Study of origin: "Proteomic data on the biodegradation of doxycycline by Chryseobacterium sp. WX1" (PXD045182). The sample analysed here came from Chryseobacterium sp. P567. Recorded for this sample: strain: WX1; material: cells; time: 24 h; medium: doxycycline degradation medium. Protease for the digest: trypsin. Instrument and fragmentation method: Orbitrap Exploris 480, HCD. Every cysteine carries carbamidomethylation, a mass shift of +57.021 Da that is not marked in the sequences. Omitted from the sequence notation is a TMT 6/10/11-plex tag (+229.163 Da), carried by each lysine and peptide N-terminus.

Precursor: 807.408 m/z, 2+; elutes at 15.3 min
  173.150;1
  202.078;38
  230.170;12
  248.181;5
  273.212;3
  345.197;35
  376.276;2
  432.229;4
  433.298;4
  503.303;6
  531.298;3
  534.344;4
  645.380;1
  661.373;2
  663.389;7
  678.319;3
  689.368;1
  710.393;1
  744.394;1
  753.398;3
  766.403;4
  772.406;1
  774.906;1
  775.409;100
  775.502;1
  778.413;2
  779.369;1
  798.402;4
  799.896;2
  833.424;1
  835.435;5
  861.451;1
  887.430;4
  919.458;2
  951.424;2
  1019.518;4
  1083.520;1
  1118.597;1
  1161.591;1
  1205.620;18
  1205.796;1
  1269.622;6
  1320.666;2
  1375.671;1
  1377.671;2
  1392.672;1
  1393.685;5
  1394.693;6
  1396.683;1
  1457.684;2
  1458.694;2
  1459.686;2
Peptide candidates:
1. N[Deamidated]SVGTM[Oxidation]DETGK, probability 99%
Modifications: deamidation on N1 and oxidation on M6 | Calculated monoisotopic mass: 1612.8020 Da | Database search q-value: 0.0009 | Precursor neutral mass: 1612.801 Da
Peak labels:
| m/z | ion |
|---|---|
| 376.28 | y1 |
| 433.30 | y2 |
| 534.34 | y3 |
| 663.39 | y4 |
| 778.41 | y5 |
| 1083.52 | y8 |
| 1269.62 | y10 |
| 345.20 | b1 |
| 432.23 | b2 |
| 531.30 | b3 |
| 689.37 | b5 |
| 951.42 | b7 |
| 645.38 | y4-H2O |
| 861.45 | y6-CH4SO |
| 1019.52 | y8-CH4SO |
| 1118.60 | y9-CH4SO |
| 1205.62 | y10-CH4SO |
| 772.41 | b6-CH4SO |
| 887.43 | b7-CH4SO |
| 503.30 | a3 |
| 661.37 | a5 |
| 775.41 | p-CH4SO++ |
| 798.40 | p-H2O++ |
| 230.17 | whole tag |